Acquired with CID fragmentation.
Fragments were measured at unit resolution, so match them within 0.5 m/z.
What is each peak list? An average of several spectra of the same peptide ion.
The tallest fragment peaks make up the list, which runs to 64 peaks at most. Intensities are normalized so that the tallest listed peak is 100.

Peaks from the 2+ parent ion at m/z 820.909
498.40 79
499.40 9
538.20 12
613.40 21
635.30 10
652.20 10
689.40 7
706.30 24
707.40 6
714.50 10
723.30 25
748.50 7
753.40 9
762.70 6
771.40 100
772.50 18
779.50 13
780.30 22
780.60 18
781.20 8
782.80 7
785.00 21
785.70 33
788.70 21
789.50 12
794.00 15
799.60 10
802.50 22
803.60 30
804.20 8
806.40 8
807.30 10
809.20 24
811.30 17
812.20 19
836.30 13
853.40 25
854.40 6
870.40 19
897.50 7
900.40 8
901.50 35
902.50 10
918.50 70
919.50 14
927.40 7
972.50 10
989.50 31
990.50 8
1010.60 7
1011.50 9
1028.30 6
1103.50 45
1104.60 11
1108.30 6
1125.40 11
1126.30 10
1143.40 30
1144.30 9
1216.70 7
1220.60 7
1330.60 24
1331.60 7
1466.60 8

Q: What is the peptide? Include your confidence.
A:
* YM(+15.99)NLNAFGTDPLLR - very high

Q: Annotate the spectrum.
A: 498.40 = y4 | 613.40 = y5 +D | 714.50 = y6 +T | 771.40 = y7 +G | 918.50 = y8 +F | 989.50 = y9 +A | 1103.50 = y10 +N | 1216.70 = y11 +L | 1330.60 = y12 +N | 538.20 = b4 | 652.20 = b5 +N | 723.30 = b6 +A | 870.40 = b7 +F | 927.40 = b8 +G | 1028.30 = b9 +T | 1143.40 = b10 +D | 1466.60 = b13 +PLL | 753.40 = y7-H2O | 901.50 = y8-NH3 | 972.50 = y9-NH3 | 635.30 = b5-NH3 | 706.30 = b6-NH3 | 853.40 = b7-NH3 | 1011.50 = b9-NH3 | 1125.40 = b10-H2O | 499.40 = y4 M+1 | 707.40 = b6-NH3 M+1 | 772.50 = y7 M+1 | 854.40 = b7-NH3 M+1 | 902.50 = y8-NH3 M+1 | 919.50 = y8 M+1 | 990.50 = y9 M+1 | 1104.60 = y10 M+1 | 1126.30 = b10-H2O M+1 | 1144.30 = b10 M+1 | 1331.60 = y12 M+1

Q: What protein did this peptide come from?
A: LETM1 domain-containing protein mdm28, mitochondrial (mdm28, O13920), residues 284 to 297.

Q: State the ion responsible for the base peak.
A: The peak at m/z 771.40 is assigned to y7, which represents the last 7 residues (GTDPLLR), charge 1+.

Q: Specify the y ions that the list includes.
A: y4, y5, y6, y7, y8, y9, y10, y11 and y12.

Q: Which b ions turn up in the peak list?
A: b4, b5, b6, b7, b8, b9, b10 and b13.